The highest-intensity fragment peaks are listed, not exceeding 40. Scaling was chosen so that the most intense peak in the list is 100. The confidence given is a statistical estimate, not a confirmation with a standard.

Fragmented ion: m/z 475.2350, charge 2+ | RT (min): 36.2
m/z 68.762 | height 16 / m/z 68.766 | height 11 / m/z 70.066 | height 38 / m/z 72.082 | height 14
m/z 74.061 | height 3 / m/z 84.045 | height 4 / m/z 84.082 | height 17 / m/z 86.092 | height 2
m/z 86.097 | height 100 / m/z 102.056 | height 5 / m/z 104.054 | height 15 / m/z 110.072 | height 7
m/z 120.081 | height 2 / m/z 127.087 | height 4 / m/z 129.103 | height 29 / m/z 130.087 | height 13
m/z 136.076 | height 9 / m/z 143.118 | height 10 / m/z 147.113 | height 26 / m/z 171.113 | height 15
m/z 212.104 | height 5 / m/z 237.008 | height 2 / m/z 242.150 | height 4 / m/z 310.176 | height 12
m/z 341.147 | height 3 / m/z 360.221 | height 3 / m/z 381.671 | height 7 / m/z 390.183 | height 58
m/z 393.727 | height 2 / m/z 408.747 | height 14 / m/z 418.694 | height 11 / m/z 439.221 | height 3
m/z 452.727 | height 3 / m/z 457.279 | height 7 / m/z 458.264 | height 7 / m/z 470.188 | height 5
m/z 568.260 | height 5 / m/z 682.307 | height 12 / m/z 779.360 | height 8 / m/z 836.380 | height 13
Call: LGPNEQ(deam)YK
Confidence in the match: confident
Modifications: deamidation on Q6
Chemical formula: C42H64N10O15
Cleavages seen: 7 of 7
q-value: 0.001
Protein: Cytochrome c oxidase subunit NDUFA4 (Ndufa4, Q62425)
Location: 57-64
Taxon: Mus musculus
Peak identities:
- y1, 147.113
- y2, 310.176
- y3, 439.221
- y4, 568.260
- y5, 682.307
- y6, 779.360
- y6(2+), 390.183
- y7, 836.380
- y7(2+), 418.694
- b2, 171.113
- y1-H2O, 129.103
- y1-NH3, 130.087
- y6-NH3(2+), 381.671
- a2, 143.118
- internal-PN, 212.104
- internal-PNE, 341.147
- internal-PNEQ(deam), 470.188
- imm. P, 70.066
- imm. E-H2O, 84.045
- imm. K-NH3, 84.082
- imm. L/I, 86.097
- imm. E, 102.056
- imm. Y, 136.076

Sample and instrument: Species of origin: Mus musculus. Experimental condition: material: primary hepatocytes; genotype: liver-specific Cluh knockout. Cleaved with trypsin. Peptides were fragmented with HCD and the spectra were recorded on Q Exactive.